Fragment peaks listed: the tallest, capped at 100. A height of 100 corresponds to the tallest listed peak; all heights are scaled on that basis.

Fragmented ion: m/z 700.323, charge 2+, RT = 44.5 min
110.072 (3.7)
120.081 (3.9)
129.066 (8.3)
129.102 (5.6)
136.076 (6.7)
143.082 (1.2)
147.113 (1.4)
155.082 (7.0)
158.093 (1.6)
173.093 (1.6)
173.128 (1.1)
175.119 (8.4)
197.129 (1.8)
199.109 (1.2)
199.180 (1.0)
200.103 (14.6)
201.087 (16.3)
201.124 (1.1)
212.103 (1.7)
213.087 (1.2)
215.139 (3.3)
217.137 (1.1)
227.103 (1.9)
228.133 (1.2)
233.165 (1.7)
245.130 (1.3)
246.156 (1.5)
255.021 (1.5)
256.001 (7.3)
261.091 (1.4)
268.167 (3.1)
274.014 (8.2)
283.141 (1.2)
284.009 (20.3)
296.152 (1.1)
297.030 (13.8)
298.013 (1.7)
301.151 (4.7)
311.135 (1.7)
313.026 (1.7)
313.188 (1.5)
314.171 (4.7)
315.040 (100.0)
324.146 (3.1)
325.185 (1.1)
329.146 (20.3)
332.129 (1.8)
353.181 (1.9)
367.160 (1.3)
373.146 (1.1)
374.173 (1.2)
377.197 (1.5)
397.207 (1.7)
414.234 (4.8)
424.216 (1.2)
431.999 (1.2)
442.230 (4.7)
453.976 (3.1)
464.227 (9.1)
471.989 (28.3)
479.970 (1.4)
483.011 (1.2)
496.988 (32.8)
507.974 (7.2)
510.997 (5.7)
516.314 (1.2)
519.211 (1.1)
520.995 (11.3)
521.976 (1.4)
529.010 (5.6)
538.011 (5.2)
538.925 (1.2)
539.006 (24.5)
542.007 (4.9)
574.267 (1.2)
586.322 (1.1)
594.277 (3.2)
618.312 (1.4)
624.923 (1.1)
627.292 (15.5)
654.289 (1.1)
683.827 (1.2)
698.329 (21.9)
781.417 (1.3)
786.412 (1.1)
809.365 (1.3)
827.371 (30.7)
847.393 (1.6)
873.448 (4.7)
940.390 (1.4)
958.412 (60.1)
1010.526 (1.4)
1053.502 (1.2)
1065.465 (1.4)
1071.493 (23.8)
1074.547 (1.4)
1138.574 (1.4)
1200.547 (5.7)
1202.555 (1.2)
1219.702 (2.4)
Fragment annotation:
m/z 175.119: y1 +R
m/z 246.156: y2 +A
m/z 377.197: y3 +M
m/z 464.227: y4 +S
m/z 627.292: y5 +Y
m/z 698.329: y6 +A
m/z 827.371: y7 +E
m/z 958.412: y8 +M
m/z 1071.493: y9 +I
m/z 1200.547: y10 +E
m/z 129.066: b2 +GA
m/z 200.103: b3 +A
m/z 329.146: b4 +E
m/z 442.230: b5 +I
m/z 158.093: y1-NH3
m/z 809.365: y7-H2O
m/z 311.135: b4-H2O
m/z 424.216: b5-H2O
m/z 301.151: a4
m/z 414.234: a5
m/z 314.171: internal AEI
m/z 332.129: internal MEA
m/z 374.173: internal EIM
m/z 136.076: immonium Y
Ranked matches: {"GAAEIMEAYSMAR": "99%"}
Modifications: none
Calculated monoisotopic mass: 1398.6272 Da
Share of listed intensity explained: 39%
Cleavages seen: 11 of 12
Source protein: Voltage-gated potassium channel subunit beta-3 (KCNAB3, O43448)
Location: 232-244
Measured neutral mass: 1398.631 Da
Residues whose order the peaks leave open: G1-A2

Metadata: The sample was taken from Homo sapiens. Precursors were fragmented using HCD.